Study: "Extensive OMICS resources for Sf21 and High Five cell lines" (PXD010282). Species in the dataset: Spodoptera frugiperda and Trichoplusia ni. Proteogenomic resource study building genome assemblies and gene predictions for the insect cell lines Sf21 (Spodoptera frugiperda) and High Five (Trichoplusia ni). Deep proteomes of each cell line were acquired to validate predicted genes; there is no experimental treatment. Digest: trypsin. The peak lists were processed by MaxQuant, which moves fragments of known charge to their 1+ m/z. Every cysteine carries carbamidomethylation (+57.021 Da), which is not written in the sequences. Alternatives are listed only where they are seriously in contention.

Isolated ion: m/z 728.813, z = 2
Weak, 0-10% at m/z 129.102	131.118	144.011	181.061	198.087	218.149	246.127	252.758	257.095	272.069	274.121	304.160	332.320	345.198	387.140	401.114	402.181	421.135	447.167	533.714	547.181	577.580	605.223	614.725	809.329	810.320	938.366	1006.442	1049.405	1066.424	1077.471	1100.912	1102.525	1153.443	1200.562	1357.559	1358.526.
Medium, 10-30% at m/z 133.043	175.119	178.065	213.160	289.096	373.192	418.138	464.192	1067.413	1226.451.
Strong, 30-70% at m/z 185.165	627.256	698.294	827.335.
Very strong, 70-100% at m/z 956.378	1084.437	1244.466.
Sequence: VLCQEEAYCER
Est. probability: 99%
Calculated mass: 1455.6123 Da
Share of listed intensity explained: 91%
Backbone bonds with an ion: 10 of 10
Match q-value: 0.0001
Protein: GMP synthase (glutamine-hydrolyzing) (LOC113499351, A0A7E5W4L0)
Position in protein: 456-466
Protein's organism: Trichoplusia ni
Matched peaks:
- 133.043: imm(C(cam))
- 175.119: y1
- 185.165: a2
- 213.160: b2
- 246.127: internal-LC-CO
- 274.121: internal-LC
- 289.096: internal-CQ
- 304.160: y2
- 345.198: a3
- 373.192: b3
- 402.181: internal-LCQ
- 418.138: internal-CQE
- 447.167: y3-NH3
- 464.192: y3
- 533.714: y8-H2O^2
- 547.181: internal-CQEE
- 627.256: y4
- 698.294: y5
- 809.329: y6-H2O
- 827.335: y6
- 938.366: y7-H2O
- 956.378: y7
- 1066.424: y8-H2O
- 1067.413: y8-NH3
- 1084.437: y8
- 1226.451: y9-H2O
- 1244.466: y9
- 1357.559: y10